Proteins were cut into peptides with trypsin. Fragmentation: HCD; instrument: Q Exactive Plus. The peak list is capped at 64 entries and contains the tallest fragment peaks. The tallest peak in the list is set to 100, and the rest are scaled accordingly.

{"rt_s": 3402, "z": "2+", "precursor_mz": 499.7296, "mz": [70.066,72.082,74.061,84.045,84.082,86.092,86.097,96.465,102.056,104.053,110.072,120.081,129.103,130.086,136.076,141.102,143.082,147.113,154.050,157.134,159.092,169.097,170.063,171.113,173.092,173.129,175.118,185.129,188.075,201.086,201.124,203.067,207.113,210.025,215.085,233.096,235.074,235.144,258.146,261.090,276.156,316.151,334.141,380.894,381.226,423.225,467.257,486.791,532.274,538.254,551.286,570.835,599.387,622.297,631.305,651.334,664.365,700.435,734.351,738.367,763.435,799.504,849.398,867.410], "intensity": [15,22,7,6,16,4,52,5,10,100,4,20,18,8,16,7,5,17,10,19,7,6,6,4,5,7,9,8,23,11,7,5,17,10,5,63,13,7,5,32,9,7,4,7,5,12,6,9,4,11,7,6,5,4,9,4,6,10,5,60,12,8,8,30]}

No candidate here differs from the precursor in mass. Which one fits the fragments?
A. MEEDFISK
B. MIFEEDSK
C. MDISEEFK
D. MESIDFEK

D, that is, MESIDFEK. Count of matched b and y ions: 4 for A, 2 for B, 3 for C and 8 for D.

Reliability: 99%
Peak labels: {"immonium M": 104.05, "a2": 233.10, "y6": 738.37, "immonium L/I": 86.10, "b2": 261.09, "y7": 867.41, "immonium F": 120.08, "y1-H2O": 129.10, "y1": 147.11, "immonium K-NH3": 84.08, "y3": 423.23, "y4": 538.25, "immonium E": 102.06, "y2": 276.16, "y7-H2O": 849.40, "y1-NH3": 130.09, "SI-CO internal": 173.13, "SI internal": 201.12, "SID internal": 316.15, "immonium E-H2O": 84.05, "y2-H2O": 258.15, "y5": 651.33}